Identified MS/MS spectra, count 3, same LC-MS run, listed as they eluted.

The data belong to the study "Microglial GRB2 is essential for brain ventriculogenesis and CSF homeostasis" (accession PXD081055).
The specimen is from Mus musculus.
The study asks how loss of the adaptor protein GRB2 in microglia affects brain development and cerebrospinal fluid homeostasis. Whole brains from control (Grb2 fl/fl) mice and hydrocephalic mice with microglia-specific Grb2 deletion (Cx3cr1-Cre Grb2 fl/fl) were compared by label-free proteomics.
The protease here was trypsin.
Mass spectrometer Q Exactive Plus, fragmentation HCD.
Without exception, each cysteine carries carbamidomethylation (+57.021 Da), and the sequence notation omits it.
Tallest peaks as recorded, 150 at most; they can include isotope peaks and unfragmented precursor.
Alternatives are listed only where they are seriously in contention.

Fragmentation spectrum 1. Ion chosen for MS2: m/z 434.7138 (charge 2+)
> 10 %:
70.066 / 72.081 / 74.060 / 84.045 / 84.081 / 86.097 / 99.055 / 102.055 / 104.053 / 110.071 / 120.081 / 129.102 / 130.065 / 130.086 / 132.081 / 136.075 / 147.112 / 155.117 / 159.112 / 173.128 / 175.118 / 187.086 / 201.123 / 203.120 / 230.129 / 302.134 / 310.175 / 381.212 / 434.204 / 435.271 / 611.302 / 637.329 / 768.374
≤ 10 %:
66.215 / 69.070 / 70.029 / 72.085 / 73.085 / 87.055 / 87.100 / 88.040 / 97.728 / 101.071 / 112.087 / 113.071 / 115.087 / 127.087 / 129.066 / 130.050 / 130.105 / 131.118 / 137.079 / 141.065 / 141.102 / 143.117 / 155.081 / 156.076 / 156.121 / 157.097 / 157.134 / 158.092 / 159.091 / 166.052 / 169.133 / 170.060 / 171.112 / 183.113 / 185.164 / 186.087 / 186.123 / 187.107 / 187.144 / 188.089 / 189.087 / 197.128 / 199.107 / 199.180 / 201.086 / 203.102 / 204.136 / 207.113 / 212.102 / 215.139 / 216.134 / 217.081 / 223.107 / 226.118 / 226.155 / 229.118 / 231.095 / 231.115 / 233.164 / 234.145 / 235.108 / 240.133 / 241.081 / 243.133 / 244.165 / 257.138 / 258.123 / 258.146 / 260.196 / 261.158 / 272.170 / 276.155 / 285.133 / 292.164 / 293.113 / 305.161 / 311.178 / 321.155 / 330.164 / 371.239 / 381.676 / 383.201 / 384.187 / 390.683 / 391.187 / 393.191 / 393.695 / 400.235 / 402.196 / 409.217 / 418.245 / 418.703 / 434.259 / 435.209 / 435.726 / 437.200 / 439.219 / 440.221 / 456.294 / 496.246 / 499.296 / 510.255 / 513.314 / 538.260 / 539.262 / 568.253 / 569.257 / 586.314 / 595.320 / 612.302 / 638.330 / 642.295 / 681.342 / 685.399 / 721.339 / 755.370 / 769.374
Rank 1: AWTEAYK
Certainty: 90%
Could also be: n/a
Formula: C41H57N9O12
Share of listed intensity explained: 24%
Neutral mass: 867.413 Da
Explained peaks: immonium T 74.060, immonium E-H2O 84.045, immonium K-NH3 84.081, immonium E 102.055, y1-H2O 129.102, y1-NH3 130.086, immonium Y 136.075, immonium Y iso1 137.079, y1 147.112, immonium W 159.091, a2 230.129, b2 258.123, y2-H2O 292.164, y2 310.175, y2 iso1 311.178, y3 381.212, y6-NH3^2+ 390.683, y6-NH3^2+ iso1 391.187, y4 510.255, y5 611.302, y5 iso1 612.302

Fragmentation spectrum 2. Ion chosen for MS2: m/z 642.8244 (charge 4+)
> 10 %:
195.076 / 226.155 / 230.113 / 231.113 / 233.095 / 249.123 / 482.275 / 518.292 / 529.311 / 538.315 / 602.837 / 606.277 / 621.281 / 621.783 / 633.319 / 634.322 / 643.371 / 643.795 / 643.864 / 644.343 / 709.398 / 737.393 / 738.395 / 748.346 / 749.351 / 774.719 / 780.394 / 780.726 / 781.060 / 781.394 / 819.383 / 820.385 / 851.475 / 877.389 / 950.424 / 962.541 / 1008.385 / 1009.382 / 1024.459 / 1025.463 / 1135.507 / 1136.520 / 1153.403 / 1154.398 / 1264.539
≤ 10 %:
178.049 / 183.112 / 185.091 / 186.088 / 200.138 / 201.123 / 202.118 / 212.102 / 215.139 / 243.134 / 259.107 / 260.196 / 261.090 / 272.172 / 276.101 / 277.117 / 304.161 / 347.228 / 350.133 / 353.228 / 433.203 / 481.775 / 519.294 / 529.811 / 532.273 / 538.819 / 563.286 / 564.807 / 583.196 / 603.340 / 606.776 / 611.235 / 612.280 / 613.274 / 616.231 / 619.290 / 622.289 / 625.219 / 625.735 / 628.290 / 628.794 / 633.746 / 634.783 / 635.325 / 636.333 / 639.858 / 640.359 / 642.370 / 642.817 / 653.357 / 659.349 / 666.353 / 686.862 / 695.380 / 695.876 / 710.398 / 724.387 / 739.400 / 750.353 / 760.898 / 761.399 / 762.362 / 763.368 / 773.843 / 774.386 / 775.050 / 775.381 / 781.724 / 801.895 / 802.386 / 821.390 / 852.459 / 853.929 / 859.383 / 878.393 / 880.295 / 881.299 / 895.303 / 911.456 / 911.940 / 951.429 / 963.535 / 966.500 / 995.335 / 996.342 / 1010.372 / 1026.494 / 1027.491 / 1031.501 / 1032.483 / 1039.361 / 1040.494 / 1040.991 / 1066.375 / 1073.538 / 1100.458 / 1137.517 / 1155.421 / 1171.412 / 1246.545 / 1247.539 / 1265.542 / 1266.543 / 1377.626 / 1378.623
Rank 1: TQPVREPSAPKLEGQMGEDGNSIK
Certainty: 99%
Could also be: n/a
Formula: C107H178N32O39S
Share of listed intensity explained: 34%
Neutral mass: 2567.268 Da
Explained peaks: a2 202.118, b2-H2O 212.102, b2 230.113, y2 260.196, y3 347.228, internal PVR 353.228, y5 518.292, y5 iso1 519.294, y6 633.319, y6 iso1 634.322, y6 iso2 635.325, internal PKLEGQ 653.357, internal PVREPS 666.353, b14-NH3^2+ 737.393, y7 762.362, y7 iso1 763.368, y22^3+ 780.394, y22^3+ iso1 780.726, y22^3+ iso2 781.060, y22^3+ iso3 781.394, y15^2+ 801.895, y8 819.383, y8 iso1 820.385, y8 iso2 821.390, y9 950.424, y9 iso1 951.429, b9 966.500, y11 1135.507, y11 iso1 1136.520, y11 iso2 1137.517, y12-H2O 1246.545, y12-H2O iso1 1247.539, y12 1264.539, y12 iso1 1265.542, y12 iso2 1266.543, y13 1377.626, y13 iso1 1378.623

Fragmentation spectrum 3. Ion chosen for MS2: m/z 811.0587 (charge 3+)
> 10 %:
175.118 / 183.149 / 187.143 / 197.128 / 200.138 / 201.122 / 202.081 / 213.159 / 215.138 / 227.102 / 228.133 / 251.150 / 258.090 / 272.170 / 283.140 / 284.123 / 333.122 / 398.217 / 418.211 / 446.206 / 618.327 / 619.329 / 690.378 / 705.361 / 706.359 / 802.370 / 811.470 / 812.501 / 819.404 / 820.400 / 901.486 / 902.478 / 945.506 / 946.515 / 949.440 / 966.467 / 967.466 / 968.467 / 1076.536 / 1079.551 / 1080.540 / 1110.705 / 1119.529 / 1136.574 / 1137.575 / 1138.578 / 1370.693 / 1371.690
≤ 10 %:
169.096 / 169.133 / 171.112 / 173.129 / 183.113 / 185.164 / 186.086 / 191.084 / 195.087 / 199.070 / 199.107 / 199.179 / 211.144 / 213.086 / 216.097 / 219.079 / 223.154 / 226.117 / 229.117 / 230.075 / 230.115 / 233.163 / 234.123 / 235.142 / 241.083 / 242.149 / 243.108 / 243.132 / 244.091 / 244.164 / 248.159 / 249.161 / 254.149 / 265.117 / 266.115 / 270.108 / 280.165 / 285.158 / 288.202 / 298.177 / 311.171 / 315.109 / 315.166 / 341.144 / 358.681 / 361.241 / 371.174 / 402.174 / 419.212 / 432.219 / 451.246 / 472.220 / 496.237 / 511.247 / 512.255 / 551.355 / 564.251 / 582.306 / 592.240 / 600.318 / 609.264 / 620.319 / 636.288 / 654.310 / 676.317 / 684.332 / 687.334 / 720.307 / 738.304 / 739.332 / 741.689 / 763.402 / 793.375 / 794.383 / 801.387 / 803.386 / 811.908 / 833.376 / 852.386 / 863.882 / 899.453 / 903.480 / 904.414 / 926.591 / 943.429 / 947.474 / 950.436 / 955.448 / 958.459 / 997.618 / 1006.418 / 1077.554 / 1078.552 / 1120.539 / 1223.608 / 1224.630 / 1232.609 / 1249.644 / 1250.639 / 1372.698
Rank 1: MSNIYESAANTLGIFNSPCLTK
Certainty: 99%
Could also be: n/a
Formula: C105H167N27O35S2
Share of listed intensity explained: 43%
Neutral mass: 2430.154 Da
Explained peaks: a2 191.084, b2 219.079, y2 248.159, b3-H2O 315.109, internal SNI 315.166, b3 333.122, y3 361.241, internal PCL 371.174, a4 418.211, a4 iso1 419.212, internal GIFN 432.219, b4 446.206, internal PCLT 472.220, b5-NH3 592.240, y5-H2O 600.318, b5 609.264, y5 618.327, y5 iso1 619.329, y6 705.361, y6 iso1 706.359, b6-H2O 720.307, b6 738.304, y7-H2O 801.387, y7-NH3 802.370, y7 819.404, y7 iso1 820.400, y8-NH3 949.440, y8-NH3 iso1 950.436, y8 966.467, y8 iso1 967.466, y8 iso2 968.467, y9 1079.551, y10 1136.574, y10 iso1 1137.575, y10 iso2 1138.578, y11 1249.644, y11 iso1 1250.639